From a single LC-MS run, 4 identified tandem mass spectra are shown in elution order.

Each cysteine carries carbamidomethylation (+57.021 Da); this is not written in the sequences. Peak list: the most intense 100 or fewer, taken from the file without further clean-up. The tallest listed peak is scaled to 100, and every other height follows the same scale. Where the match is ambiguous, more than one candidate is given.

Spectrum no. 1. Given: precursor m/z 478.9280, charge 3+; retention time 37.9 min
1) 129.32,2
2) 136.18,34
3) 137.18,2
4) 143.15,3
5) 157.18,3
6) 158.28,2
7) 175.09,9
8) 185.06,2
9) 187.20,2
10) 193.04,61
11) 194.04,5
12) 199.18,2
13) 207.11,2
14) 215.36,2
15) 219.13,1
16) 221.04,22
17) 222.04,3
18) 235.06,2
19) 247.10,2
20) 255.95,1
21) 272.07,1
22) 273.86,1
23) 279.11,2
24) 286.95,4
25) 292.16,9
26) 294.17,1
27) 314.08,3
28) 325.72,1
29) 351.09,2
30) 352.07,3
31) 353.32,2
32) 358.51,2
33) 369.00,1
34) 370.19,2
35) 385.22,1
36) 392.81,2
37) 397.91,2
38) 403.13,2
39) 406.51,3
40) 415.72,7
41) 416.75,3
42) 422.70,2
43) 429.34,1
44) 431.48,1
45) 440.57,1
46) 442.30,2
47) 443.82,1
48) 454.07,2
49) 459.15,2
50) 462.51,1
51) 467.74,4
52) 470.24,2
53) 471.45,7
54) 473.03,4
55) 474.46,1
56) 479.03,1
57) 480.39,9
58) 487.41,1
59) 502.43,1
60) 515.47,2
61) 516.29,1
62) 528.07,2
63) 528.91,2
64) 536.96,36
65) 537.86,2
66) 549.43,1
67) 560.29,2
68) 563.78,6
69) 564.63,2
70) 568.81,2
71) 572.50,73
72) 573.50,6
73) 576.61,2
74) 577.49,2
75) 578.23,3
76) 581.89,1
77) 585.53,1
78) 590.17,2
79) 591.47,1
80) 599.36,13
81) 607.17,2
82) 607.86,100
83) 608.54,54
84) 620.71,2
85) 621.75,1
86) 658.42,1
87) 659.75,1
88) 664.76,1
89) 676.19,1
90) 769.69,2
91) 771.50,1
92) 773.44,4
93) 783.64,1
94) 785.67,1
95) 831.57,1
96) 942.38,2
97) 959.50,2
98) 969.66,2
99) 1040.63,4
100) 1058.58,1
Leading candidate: GYAALEEELKRR, probability 0.99
Protein match: Transcription elongation factor GreA (greA, A0A1S1P4F8)
Ions assigned:
- imm Y, 136.18
- y1, 175.09
- a2, 193.04
- b2, 221.04
- y4++, 286.95
- b3, 292.16
- y6++, 415.72
- prec-H2O+++, 473.03
- y8++, 536.96
- y4 or y9++, 572.50
- y10++, 607.86

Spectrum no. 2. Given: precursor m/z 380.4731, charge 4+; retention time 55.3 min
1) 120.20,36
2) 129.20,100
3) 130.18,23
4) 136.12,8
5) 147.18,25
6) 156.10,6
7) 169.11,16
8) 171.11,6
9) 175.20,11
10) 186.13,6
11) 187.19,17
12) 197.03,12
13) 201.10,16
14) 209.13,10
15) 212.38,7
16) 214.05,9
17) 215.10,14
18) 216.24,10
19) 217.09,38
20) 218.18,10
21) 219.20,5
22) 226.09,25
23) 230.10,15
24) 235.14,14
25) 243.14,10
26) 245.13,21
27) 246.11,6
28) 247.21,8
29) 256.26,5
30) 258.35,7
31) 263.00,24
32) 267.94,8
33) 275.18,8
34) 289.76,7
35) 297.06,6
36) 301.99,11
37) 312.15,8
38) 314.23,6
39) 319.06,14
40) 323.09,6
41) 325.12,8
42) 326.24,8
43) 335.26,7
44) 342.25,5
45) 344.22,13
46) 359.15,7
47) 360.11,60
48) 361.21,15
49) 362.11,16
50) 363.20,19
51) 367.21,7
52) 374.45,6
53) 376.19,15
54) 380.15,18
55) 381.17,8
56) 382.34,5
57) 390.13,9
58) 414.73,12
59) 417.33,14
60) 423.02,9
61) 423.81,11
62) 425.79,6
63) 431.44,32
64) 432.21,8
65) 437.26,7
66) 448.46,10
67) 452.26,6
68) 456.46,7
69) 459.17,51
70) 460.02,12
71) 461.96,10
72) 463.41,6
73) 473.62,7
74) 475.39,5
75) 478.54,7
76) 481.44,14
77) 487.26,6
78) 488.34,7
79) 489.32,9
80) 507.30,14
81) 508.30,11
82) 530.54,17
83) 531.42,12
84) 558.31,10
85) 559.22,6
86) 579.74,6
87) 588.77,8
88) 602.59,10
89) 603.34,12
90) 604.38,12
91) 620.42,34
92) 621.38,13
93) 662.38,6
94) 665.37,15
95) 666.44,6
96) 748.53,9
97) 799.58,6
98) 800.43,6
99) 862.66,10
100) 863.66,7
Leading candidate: VPFDVVNKLMTKK, probability 0.99
Protein match: DNA-directed RNA polymerase subunit beta' (rpoC, A9W8N9)
Ions assigned:
- imm F, 120.20
- y1-H2O, 129.20
- y1, 147.18
- a2, 169.11
- b2, 197.03
- y2, 275.18
- b3-H2O, 326.24
- b3, 344.22
- y7++, 431.44
- b4, 459.17
- b4 13C, 460.02
- y8++, 481.44
- y4-H2O, 489.32
- y4, 507.30
- b5, 558.31
- y5-NH3, 603.34
- y5, 620.42
- y5 13C, 621.38
- y6, 748.53
- y7, 862.66
- y7 13C, 863.66

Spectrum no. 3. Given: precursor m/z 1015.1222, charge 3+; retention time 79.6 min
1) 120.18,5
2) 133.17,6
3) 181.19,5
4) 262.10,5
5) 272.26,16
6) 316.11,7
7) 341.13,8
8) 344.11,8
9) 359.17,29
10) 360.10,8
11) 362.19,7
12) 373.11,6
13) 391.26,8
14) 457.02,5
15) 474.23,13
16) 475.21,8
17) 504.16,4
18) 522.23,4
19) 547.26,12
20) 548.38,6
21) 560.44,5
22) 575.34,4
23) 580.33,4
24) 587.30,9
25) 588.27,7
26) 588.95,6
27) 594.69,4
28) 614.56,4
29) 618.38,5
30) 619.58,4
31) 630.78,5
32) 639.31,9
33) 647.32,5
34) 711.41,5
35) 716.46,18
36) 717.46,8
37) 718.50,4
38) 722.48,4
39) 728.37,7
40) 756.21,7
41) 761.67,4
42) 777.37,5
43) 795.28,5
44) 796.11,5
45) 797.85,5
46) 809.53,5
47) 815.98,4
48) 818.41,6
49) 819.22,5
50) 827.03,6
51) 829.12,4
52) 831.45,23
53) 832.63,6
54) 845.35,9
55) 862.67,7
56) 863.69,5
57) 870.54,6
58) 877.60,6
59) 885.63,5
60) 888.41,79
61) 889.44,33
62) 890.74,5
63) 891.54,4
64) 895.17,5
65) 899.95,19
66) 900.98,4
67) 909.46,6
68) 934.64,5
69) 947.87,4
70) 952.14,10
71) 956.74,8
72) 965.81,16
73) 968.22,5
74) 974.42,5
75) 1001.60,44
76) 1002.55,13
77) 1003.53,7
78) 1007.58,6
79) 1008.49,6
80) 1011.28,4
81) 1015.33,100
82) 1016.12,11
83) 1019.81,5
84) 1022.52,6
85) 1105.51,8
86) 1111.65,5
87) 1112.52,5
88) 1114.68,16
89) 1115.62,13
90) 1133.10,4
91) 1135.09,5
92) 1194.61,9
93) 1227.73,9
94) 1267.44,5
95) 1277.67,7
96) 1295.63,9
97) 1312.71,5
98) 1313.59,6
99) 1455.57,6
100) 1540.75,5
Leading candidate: TCVHCGFCTATCPTYLLLGDELDSPR, probability 0.99
Ions assigned:
- imm F, 120.18
- b2, 262.10
- y2, 272.26
- y3, 359.17
- y3 13C, 360.10
- y4, 474.23
- y5, 587.30
- y6, 716.46
- y6 13C, 717.46
- b12++, 728.37
- b14-H2O++, 818.41
- y7, 831.45
- y7 13C, 832.63
- b7-NH3, 845.35
- y8-H2O, 870.54
- y8, 888.41
- y8 13C, 889.44
- b15-H2O++, 899.95
- y17-H2O++, 952.14
- b16-H2O++, 956.74
- b16++, 965.81
- y9, 1001.60
- y9 13C, 1002.55
- b8, 1022.52
- b9-H2O, 1105.51
- y10, 1114.68
- y10 13C, 1115.62
- b10, 1194.61
- y11, 1227.73
- b11, 1295.63
- b12, 1455.57

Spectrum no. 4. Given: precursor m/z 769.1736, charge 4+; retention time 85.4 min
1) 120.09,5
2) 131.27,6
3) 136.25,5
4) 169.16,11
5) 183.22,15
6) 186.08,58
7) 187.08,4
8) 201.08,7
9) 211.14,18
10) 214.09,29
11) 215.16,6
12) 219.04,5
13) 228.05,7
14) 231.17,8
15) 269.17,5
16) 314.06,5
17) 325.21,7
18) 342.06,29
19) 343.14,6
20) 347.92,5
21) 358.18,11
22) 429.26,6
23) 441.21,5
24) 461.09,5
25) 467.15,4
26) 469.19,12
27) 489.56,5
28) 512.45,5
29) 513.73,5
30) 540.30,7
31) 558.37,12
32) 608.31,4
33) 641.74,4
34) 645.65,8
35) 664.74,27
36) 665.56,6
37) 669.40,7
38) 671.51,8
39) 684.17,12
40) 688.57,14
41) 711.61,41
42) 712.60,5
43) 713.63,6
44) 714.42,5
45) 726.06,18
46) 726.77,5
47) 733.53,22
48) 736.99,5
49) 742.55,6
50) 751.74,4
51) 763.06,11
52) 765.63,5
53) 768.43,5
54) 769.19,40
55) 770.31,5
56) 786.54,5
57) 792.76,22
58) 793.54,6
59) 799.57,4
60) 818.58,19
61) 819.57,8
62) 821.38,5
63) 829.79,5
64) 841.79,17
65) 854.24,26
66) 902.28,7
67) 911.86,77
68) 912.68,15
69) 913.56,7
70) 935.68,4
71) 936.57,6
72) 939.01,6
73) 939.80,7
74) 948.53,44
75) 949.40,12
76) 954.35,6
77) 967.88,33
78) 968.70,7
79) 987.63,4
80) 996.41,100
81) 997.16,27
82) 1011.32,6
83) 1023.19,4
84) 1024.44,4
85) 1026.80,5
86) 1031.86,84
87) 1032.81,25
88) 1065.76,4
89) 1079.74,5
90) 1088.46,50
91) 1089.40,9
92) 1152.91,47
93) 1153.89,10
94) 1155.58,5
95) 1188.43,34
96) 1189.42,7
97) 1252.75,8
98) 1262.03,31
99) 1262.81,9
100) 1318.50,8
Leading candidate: NVQPLFAELAGGGLAVAHNGNLTNALSIRR, probability 0.99
Protein match: Amidophosphoribosyltransferase (purF, A0A1S1P706)
Ions assigned:
- imm F, 120.09
- a2, 186.08
- b2, 214.09
- b3-NH3, 325.21
- b3, 342.06
- y6++, 358.18
- y20+++ or y12++, 664.74
- y22+++, 726.06
- y13++, 733.53
- y24+++, 792.76
- y15++, 818.58
- y25+++, 841.79
- y16++, 854.24
- y27+++, 911.86
- y18++, 939.01
- y19++, 967.88
- y20++, 996.41
- y21++, 1031.86
- y22++, 1088.46
- y23++, 1152.91
- y24++, 1188.43
- y25-H2O++, 1252.75
- y25++, 1262.03
- y26++, 1318.50

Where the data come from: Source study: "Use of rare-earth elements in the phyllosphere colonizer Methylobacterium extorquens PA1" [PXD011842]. Source species: Methylorubrum extorquens PA1. The study examines how rare-earth elements such as La3+ regulate methanol dehydrogenases and other proteins in the phyllosphere bacterium Methylobacterium extorquens PA1. Proteomes of bacteria recovered from Arabidopsis thaliana leaves (in planta) were compared with those of bacteria grown on plates, and La3+-regulated proteins were identified in defined media. Sample conditions: strain: PA1; material: bacterial cells. Protease: trypsin. Measured on Orbitrap Fusion (HCD). Low-resolution MS/MS; allow 0.5 m/z on fragment masses.